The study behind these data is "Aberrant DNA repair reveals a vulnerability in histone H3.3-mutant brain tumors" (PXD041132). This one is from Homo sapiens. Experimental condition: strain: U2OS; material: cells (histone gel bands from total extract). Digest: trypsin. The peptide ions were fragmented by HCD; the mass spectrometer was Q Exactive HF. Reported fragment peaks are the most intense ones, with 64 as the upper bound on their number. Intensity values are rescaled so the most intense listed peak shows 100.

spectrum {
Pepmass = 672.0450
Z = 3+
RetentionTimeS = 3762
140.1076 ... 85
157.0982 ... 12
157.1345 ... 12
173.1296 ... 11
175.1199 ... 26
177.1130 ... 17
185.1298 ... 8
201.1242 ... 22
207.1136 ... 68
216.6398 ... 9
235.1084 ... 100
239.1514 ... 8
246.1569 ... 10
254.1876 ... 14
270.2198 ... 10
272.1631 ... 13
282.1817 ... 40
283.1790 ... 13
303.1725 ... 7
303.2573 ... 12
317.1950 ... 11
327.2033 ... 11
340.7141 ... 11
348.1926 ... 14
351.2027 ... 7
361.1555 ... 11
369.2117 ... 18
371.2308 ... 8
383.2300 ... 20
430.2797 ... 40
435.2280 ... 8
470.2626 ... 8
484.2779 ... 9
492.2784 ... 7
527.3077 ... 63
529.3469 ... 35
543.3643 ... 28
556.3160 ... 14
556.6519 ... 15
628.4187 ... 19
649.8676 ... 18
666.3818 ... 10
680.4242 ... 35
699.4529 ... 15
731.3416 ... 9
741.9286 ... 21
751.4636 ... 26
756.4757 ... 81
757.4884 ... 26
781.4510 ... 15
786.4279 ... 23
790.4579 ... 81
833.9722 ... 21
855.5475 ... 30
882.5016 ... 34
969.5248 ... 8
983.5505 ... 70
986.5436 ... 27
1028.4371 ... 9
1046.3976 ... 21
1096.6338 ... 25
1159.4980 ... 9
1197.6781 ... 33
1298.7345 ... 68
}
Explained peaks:
AL-CO internal	157.13
LS-CO internal	173.13
y1	175.12
AL internal	185.13
LS internal	201.12
a2	207.11
b2	235.11
y2	246.16
PK(+56.03)-CO internal	254.19
ALS internal	272.16
PK(+56.03) internal	282.18
y3	317.20
y6^2	340.71
b3	348.19
SPK(+56.03)-H2O internal	351.20
SPK(+56.03) internal	369.21
PK(+56.03)T internal	383.23
y4	430.28
b4	435.23
SPK(+56.03)T internal	470.26
PK(+56.03)TT internal	484.28
y9^2	492.28
y5	543.36
y15^3	556.32
y15^3 iso1	556.65
y12^2	649.87
y6	680.42
y13^2	741.93
y7	751.46
y14-H2O^2	781.45
y14^2	790.46
y15^2	833.97
y8	882.50
y9	983.55
y10	1096.63
y11	1197.68
y12	1298.73
Sequences that fit:
1. YALSPK(+56.03)TTITMAHLLAAR: fairly high, 90%
Mods: propionylation on K6 | Calculated monoisotopic mass: 2013.1081 Da | Matched intensity: 63% | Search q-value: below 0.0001 | Protein match: Protein FAM98B (FAM98B, Q52LJ0) | Organism: Homo sapiens | Precursor neutral mass: 2013.113 Da | Stretches of unproven order: Y1-A2